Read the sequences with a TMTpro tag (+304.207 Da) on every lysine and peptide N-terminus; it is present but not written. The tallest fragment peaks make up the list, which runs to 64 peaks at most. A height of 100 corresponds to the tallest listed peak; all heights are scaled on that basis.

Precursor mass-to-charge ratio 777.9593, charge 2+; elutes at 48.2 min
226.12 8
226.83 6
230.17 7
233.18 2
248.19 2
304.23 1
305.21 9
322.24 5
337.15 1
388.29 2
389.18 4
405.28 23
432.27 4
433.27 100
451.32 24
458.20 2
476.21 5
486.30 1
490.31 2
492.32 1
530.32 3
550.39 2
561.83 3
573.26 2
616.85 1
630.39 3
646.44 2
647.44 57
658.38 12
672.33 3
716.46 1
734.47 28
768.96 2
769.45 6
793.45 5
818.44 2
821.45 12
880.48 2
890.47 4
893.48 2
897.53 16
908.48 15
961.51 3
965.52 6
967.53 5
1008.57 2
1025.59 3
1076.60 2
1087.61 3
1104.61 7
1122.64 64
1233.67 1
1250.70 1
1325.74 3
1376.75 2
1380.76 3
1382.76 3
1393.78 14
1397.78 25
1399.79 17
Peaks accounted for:
ion	m/z
b1	433.27
y7	1122.64
y3	647.44
y4	734.47
y1	451.32
a1	405.28
y5	897.53
b5	908.48
b3	658.38
b4	821.45
cleaved tag	305.21
internal PQ	226.12
b7	1104.61
parent-NH3++	769.45
a4	793.45
internal PQYS	476.21
internal PQY	389.18
b5-H2O	890.47
internal PQYSPV	672.33
y7++	561.83
a3	630.39
y6	1025.59
b2	530.32
a5	880.48
y2	550.39
parent-H2O++	768.96
y6-NH3	1008.57
internal PQYSP	573.26
a7	1076.60
y4-H2O	716.46
Proposed sequence: QPQYSPVK
Conf.: 0.99
Other possibilities: -
Mods: only the fixed ones | Error: -1.4 ppm | Explained intensity: 77% | Cleavages seen: 7 of 7 | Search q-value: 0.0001 | Protein: ATP synthase subunit alpha (atpA, Q6MGM5) | Location: 424-431 | Organism: Bdellovibrio bacteriovorus | Stretches of unproven order: none

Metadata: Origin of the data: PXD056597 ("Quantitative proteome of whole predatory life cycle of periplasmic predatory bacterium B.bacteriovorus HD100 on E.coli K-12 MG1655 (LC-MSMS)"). organism=Bdellovibrio bacteriovorus HD100. Conditions of this sample: strain: HD100 and K-12 MG1655; material: cell pellet; genotype: wild type; medium: Ca/HEPES buffer. The peptides result from digestion with trypsin. The measurements were made on Orbitrap Fusion Lumos.